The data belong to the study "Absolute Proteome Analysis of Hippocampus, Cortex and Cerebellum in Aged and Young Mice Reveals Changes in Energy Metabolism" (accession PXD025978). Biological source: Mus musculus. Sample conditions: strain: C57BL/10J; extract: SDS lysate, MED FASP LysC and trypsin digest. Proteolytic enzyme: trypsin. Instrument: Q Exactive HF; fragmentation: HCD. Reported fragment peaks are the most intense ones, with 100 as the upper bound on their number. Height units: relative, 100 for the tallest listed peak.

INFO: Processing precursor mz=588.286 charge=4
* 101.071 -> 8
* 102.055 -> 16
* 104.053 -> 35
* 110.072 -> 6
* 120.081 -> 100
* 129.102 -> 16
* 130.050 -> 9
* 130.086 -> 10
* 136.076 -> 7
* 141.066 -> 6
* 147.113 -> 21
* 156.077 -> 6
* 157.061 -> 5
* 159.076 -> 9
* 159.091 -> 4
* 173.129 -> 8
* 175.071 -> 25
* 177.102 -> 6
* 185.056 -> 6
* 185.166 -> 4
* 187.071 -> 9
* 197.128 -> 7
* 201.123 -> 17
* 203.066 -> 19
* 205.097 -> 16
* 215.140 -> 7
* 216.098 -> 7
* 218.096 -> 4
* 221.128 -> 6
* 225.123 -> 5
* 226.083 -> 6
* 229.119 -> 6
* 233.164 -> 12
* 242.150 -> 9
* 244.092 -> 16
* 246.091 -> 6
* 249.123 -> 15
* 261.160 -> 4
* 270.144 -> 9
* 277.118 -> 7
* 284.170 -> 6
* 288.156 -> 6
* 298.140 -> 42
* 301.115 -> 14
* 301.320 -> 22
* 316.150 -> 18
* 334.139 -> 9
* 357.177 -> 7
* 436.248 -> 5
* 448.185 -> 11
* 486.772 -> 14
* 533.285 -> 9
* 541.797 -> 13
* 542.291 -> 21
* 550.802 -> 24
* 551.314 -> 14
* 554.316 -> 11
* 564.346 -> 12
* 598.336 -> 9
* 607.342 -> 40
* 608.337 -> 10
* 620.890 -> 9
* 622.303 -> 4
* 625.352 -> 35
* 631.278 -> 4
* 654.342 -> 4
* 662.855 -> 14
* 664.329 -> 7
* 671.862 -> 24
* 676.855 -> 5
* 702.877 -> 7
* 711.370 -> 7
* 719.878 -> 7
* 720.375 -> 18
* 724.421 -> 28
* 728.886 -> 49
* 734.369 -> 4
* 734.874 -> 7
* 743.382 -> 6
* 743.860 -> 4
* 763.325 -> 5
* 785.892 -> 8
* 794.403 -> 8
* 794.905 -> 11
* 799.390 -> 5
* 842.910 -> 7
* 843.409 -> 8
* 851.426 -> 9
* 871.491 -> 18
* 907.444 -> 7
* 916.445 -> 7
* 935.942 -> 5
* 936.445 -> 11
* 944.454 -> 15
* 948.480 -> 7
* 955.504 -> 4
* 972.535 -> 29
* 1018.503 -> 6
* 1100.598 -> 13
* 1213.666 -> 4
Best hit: DSIFGENMNELQTFVANRHK
Chance of being right: 0.99
Competing matches: n/a
PTMs: none
Molecular formula: C101H156N30O33S
Explained intensity: 80%
Cleavages seen: 16 of 19
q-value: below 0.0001
Source protein: Glutamate receptor ionotropic, NMDA 2A (Grin2a, P35436)
Location: 953-972
Organism: Mus musculus
Order not shown by the fragments: D1-S2, G5-E6, N17-R18
Ions assigned: 101.07 is imm(Q), 102.06 is imm(E), 104.05 is imm(M), 110.07 is imm(H), 120.08 is imm(F), 129.10 is y1-H2O, 130.09 is y1-NH3, 147.11 is y1, 159.08 is internal GE-CO, 173.13 is internal SI-CO, 175.07 is a2, 177.10 is internal FG-CO, 185.06 is b2-H2O, 187.07 is internal GE, 201.12 is internal SI, 203.07 is b2, 205.10 is internal FG, 216.10 is internal EN-CO, 218.10 is internal NM-CO, 221.13 is internal TF-CO, 226.08 is internal EN-H2O, 233.16 is internal IF-CO, 242.15 is internal LQ, 244.09 is internal EN, 246.09 is internal NM, 249.12 is internal TF, 261.16 is internal IF, 284.17 is y2, 288.16 is a3, 298.14 is b3-H2O, 301.12 is internal GEN, 316.15 is b3, 334.14 is internal FGE, 357.18 is internal NEL, 436.25 is y7 2+, 448.19 is internal FGEN, 486.77 is y8 2+, 541.80 is y9-H2O 2+, 542.29 is y9-NH3 2+, 550.80 is y9 2+, 554.32 is y4, 598.34 is y10-H2O 2+, 607.34 is y10 2+, 625.35 is y5, 631.28 is b6-H2O, 662.86 is y11-H2O 2+, 671.86 is y11 2+, 719.88 is y12-H2O 2+, 720.38 is y12-NH3 2+, 724.42 is y6, 728.89 is y12 2+, 763.33 is b7, 785.89 is y13-NH3 2+, 794.40 is y13 2+, 794.91 is y13 2+ M+1, 842.91 is y14-NH3 2+, 843.41 is y14-NH3 2+ M+1, 851.43 is y14 2+, 871.49 is y7, 907.44 is y15-NH3 2+, 935.94 is y16-NH3 2+, 944.45 is y16 2+, 955.50 is y8-NH3, 972.54 is y8, 1100.60 is y9